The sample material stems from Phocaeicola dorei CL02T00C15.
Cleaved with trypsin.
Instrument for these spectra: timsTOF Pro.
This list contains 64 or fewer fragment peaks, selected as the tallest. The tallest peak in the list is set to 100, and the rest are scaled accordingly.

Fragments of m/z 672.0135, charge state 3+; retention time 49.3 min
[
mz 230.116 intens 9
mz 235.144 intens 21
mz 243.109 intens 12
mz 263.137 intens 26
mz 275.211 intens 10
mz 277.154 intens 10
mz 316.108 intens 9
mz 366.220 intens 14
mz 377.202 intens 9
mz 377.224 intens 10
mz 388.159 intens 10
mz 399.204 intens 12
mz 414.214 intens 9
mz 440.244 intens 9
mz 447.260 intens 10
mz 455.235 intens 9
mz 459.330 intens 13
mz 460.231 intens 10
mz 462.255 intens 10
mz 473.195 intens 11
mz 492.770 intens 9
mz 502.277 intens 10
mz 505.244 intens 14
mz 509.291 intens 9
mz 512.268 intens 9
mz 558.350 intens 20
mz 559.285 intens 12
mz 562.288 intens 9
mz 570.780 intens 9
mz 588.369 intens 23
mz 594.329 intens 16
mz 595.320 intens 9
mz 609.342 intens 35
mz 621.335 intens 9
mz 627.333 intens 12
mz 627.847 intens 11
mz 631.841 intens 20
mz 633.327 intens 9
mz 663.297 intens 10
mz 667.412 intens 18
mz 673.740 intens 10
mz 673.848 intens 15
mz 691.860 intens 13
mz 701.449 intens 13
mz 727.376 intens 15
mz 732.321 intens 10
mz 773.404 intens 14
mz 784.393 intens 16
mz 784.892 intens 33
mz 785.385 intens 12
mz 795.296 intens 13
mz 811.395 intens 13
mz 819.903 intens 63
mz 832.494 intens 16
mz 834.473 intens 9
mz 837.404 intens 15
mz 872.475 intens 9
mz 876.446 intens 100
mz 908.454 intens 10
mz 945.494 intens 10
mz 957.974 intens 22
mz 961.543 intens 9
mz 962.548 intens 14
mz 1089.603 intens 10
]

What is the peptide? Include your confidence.
VYLADAEYQEMIEAIKK (0.99)

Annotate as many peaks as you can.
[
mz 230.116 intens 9 [?]
mz 235.144 intens 21 [a(2)]
mz 243.109 intens 12 [?]
mz 263.137 intens 26 [b(2)]
mz 275.211 intens 10 [y(2)]
mz 277.154 intens 10 [?]
mz 316.108 intens 9 [?]
mz 366.220 intens 14 [?]
mz 377.202 intens 9 [?]
mz 377.224 intens 10 [?]
mz 388.159 intens 10 [?]
mz 399.204 intens 12 [?]
mz 414.214 intens 9 [?]
mz 440.244 intens 9 [?]
mz 447.260 intens 10 [b(4)]
mz 455.235 intens 9 [?]
mz 459.330 intens 13 [y(4)]
mz 460.231 intens 10 [?]
mz 462.255 intens 10 [?]
mz 473.195 intens 11 [?]
mz 492.770 intens 9 [?]
mz 502.277 intens 10 [?]
mz 505.244 intens 14 [?]
mz 509.291 intens 9 [?]
mz 512.268 intens 9 [?]
mz 558.350 intens 20 [?]
mz 559.285 intens 12 [?]
mz 562.288 intens 9 [b(5)]
mz 570.780 intens 9 [?]
mz 588.369 intens 23 [y(5)]
mz 594.329 intens 16 [?]
mz 595.320 intens 9 [?]
mz 609.342 intens 35 [?]
mz 621.335 intens 9 [?]
mz 627.333 intens 12 [?]
mz 627.847 intens 11 [?]
mz 631.841 intens 20 [?]
mz 633.327 intens 9 [b(6)]
mz 663.297 intens 10 [?]
mz 667.412 intens 18 [?]
mz 673.740 intens 10 [?]
mz 673.848 intens 15 [?]
mz 691.860 intens 13 [?]
mz 701.449 intens 13 [y(6)]
mz 727.376 intens 15 [?]
mz 732.321 intens 10 [?]
mz 773.404 intens 14 [?]
mz 784.393 intens 16 [y(13)^2]
mz 784.892 intens 33 [?]
mz 785.385 intens 12 [?]
mz 795.296 intens 13 [?]
mz 811.395 intens 13 [y(14)-17^2]
mz 819.903 intens 63 [y(14)^2]
mz 832.494 intens 16 [y(7)]
mz 834.473 intens 9 [?]
mz 837.404 intens 15 [?]
mz 872.475 intens 9 [?]
mz 876.446 intens 100 [y(15)^2]
mz 908.454 intens 10 [?]
mz 945.494 intens 10 [?]
mz 957.974 intens 22 [y(16)^2]
mz 961.543 intens 9 [y(8)]
mz 962.548 intens 14 [?]
mz 1089.603 intens 10 [y(9)]
]

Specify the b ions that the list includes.
b2, b4, b5 and b6.